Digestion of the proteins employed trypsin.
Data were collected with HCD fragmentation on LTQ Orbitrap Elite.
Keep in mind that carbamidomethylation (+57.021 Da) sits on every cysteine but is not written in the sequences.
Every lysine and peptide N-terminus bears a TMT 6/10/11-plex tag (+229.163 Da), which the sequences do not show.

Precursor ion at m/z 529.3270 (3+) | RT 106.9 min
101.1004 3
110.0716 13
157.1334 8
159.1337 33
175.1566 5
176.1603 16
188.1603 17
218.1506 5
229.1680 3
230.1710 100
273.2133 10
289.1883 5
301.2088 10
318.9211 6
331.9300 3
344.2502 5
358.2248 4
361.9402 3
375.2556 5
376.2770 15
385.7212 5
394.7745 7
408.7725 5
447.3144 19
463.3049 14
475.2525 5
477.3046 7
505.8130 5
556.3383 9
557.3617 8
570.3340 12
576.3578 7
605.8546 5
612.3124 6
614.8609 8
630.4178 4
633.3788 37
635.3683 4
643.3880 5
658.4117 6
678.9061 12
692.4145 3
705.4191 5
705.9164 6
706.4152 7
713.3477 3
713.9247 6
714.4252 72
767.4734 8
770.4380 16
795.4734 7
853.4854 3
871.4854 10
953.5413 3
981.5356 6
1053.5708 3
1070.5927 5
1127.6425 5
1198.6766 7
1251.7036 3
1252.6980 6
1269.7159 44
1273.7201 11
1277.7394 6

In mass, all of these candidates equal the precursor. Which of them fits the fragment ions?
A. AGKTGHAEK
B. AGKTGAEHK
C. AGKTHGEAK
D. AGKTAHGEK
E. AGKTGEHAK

AGKTHGEAK, labeled C.

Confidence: 99%
Matched peaks:
ion	m/z
cleaved tag	230.1710
y_4	633.3788
y_2	447.3144
y_5	770.4380
y_1	376.2770
H immonium	110.0716
b_7++	570.3340
b_1	301.2088
y_6	871.4854
a_1	273.2133
y_3	576.3578
b_5++	477.3046
b_8++	605.8546
y_5++	385.7212
y_8++	643.3880
b_6++	505.8130
b_4++	408.7725